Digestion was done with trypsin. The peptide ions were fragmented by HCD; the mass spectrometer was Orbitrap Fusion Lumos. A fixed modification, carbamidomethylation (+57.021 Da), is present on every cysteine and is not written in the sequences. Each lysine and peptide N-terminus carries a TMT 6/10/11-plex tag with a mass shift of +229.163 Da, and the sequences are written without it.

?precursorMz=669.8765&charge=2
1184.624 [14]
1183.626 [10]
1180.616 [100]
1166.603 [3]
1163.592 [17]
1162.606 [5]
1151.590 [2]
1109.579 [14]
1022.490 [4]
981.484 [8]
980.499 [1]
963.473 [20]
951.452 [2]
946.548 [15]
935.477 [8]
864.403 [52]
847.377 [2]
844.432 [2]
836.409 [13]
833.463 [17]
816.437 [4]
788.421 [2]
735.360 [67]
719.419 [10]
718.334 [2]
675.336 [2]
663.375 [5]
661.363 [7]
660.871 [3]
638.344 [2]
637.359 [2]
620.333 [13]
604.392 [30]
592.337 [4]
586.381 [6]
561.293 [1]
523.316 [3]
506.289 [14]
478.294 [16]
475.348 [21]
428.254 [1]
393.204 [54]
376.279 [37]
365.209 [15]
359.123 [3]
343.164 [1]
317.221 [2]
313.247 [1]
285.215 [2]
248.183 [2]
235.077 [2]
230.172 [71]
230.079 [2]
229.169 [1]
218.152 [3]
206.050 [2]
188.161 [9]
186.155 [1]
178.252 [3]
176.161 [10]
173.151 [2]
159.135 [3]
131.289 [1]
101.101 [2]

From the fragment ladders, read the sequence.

Taking the precursor at m/z 669.8765 with its charge of 2+, we get a neutral mass of 1337.738 Da.

Beginning at water plus a proton (19.018), read the y ions from the C-terminus:
y1 376.279: +357.261 = K(+229.16)
y2 475.348: +99.069 = V
y3 604.392: +129.044 = E
y4 719.419: +115.027 = D
y5 833.463: +114.044 = N
y6 946.548: +113.085 = L/I
MH+ minus the last y ion: 392.20 = M(+31.99) with the terminal +229.16

b ladder as read from the N-terminus, with a proton (1.007) as the base:
b1 393.204: +392.197 = M(+31.99) with the terminal +229.16
b2 506.289: +113.085 = L/I
b3 620.333: +114.044 = N
b4 735.360: +115.027 = D
b5 864.403: +129.043 = E
b6 963.473: +99.070 = V
Subtract the last b ion from the whole peptide (MH+, less water): 357.26 = K(+229.16)

Match: M[+31.9898]INDEVK, calculated mass 1337.727 Da. Telling L from I takes more than these masses.

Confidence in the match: 0.90
What each peak is:
y1	376.279
y2	475.348
y3	604.392
y4	719.419
y5	833.463
y6	946.548
b1	393.204
b2	506.289
b3	620.333
b4	735.360
b5	864.403
b6	963.473
y3-H2O	586.381
y5-NH3	816.437
b4-NH3	718.334
b5-NH3	847.377
a1	365.209
a2	478.294
a3	592.337
a5	836.409
a6	935.477
precursor-H2O(2+)	660.871
precursor-NH3(2+)	661.363
internal ND	230.079
internal IND	343.164
internal NDE	359.123
cleaved tag	230.172